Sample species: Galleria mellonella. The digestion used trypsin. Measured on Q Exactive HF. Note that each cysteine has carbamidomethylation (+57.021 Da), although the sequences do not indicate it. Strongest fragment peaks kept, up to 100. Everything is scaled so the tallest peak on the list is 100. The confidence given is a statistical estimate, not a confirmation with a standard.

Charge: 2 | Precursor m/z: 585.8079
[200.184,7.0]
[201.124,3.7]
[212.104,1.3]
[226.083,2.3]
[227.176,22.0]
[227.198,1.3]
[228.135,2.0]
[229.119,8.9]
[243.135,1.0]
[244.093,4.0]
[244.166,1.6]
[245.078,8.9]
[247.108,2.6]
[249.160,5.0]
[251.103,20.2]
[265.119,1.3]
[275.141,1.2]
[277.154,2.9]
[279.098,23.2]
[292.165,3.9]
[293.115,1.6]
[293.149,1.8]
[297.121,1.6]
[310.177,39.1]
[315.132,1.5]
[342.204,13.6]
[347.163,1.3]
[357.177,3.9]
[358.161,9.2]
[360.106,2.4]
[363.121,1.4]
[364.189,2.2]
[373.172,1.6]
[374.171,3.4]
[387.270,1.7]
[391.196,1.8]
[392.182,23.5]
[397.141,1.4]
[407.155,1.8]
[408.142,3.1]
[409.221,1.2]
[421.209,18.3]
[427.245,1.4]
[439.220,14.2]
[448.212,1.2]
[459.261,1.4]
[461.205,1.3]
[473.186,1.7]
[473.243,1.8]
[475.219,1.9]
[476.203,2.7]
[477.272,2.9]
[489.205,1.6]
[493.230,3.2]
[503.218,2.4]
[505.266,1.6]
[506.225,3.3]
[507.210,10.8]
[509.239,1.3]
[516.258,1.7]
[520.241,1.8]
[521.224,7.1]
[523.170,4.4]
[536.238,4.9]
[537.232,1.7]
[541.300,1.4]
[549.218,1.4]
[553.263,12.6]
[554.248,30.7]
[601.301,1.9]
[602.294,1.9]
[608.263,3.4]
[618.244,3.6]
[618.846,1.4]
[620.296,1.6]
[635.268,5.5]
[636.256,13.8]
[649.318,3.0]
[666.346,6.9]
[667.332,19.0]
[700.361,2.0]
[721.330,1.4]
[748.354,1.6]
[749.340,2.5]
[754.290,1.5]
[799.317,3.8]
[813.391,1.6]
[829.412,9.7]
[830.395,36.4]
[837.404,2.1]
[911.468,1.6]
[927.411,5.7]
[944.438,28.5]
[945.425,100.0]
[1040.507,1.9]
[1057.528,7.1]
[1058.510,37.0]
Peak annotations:
310.177 → y2
439.220 → y3
553.263 → y4
666.346 → y5
829.412 → y6
944.438 → y7
1057.528 → y8
227.176 → b2
342.204 → b3
505.266 → b4
292.165 → y2-H2O
293.149 → y2-NH3
421.209 → y3-H2O
536.238 → y4-NH3
649.318 → y5-NH3
927.411 → y7-NH3
477.272 → a4
357.177 → INE internal
391.196 → YIN internal
392.182 → LDY internal
407.155 → NEY internal
506.225 → DYIN internal
520.241 → YINE internal
Best candidate: ILDYINEYK
Confidence in the match: firm, 99%
Molecular formula: C55H83N11O17 | Calculated mass: 1169.5968 Da | Error: +3.8 ppm | Explained intensity: 34% | Bonds covered: 7 of 8 | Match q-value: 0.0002 | Taxon: Galleria mellonella | Measured neutral mass: 1169.601 Da | Residues the ladder does not order: Y8-K9